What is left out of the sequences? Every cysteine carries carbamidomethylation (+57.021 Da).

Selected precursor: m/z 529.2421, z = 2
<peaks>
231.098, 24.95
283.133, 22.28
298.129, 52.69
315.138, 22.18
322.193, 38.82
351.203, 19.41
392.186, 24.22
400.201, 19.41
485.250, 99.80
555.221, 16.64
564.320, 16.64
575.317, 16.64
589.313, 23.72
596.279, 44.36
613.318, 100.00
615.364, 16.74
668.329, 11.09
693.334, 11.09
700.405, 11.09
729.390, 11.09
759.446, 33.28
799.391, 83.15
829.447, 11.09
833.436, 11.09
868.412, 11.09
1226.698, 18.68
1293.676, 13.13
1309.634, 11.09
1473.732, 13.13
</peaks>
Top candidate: EEWQYFR, almost certain
Elemental formula: C50H64N12O14 | Calculated mass: 1056.4665 Da | Intensity explained: 53% | Backbone bonds with an ion: 4 of 6 | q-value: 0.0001 | Observed mass: 1056.470 Da | Stretches of unproven order: F6-R7
Peak labels:
231.098 → a_2
322.193 → y_2
400.201 → y_5²⁺
485.250 → y_3
555.221 → b_4-H2O
596.279 → y_4-NH3
613.318 → y_4
799.391 → y_5

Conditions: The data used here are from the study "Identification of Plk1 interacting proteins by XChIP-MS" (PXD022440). Organism(s): Xenopus laevis. The study asks which chromatin-bound and nuclear proteins interact with Polo-like kinase 1 during unperturbed DNA replication in Xenopus egg extracts. Sperm nuclei replicated in extract for 15 or 60 minutes were cross-linked, their chromatin was sheared, and it was immunoprecipitated with anti-Plk1 or pre-immune control serum before shotgun proteomics. The sample: material: chromatin immunoprecipitate from sperm nuclei replicated in egg extract; extract: formaldehyde cross-linked chromatin immunoprecipitation, in-gel tryptic digest. Proteins were subjected to digestion with trypsin. The mass spectrometer used for acquisition was TripleTOF 4600.